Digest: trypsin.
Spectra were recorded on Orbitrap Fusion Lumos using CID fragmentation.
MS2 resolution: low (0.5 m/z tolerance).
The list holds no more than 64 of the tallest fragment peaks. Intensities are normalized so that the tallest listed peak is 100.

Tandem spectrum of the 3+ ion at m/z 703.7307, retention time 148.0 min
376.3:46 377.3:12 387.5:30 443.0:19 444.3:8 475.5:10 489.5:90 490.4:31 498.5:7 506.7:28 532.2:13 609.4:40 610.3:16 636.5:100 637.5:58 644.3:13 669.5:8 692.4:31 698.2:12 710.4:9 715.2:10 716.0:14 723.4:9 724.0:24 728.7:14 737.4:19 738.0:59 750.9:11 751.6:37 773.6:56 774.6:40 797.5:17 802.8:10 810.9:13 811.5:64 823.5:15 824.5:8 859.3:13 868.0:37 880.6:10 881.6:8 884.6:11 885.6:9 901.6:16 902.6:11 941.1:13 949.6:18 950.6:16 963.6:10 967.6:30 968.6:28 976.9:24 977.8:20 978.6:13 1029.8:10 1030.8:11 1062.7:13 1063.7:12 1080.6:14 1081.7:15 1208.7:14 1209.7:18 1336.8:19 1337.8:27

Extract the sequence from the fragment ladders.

Neutral precursor mass: 2108.170 Da, from m/z 703.7307 at charge 3+.

With water plus a proton (19.018) as the starting point, the y ladder from the C-terminus reads:
y1 376.3: +357.3 = K(+229.16)
y2 489.5: +113.2 = L/I
y3 636.5: +147.0 = F
y4 773.6: +137.1 = H
y5 901.6: +128.0 = Q
y6 1029.8: +128.2 = Q
Last y ion to whole peptide (MH+): 1079.4 = a stretch that the mass alone does not identify

b series (read from the N-terminus; start 1.007, a proton):
b? 609.4: +608.4 = a stretch that the mass alone does not identify
b? 710.4: +101.0 = T
b? 823.5: +113.1 = L/I
b? 880.6: +57.1 = G
b? 967.6: +87.0 = S
b? 1080.6: +113.0 = L/I
b? 1208.7: +128.1 = Q
b? 1336.8: +128.1 = Q

From these steps alone: [608.4 Da]TLGSLQQHFLK[+229.1629]. Mass does not tell L from I, so L stands for either.

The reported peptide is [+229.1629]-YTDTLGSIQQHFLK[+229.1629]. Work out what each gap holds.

[+229.1629]-YTD accounts for the 608.4 gap (calc. 608.301).
Whole peptide: calculated 2108.167 Da, measured 2108.170.

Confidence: high
Matched peaks:
376.3 → y1
377.3 → y1 13C
387.5 → y4++
475.5 → b7-H2O++
489.5 → y2
490.4 → y2 13C
609.4 → b3
610.3 → b3 13C
636.5 → y3
644.3 → y9++
692.4 → b4-H2O
710.4 → b4
737.4 → b11++
750.9 → y11++
773.6 → y4
810.9 → b12++
823.5 → b5
824.5 → b5 13C
880.6 → b6
884.6 → y5-NH3
901.6 → y5
902.6 → y5 13C
949.6 → b7-H2O
967.6 → b7
1029.8 → y6
1062.7 → b8-H2O
1080.6 → b8
1208.7 → b9
1336.8 → b10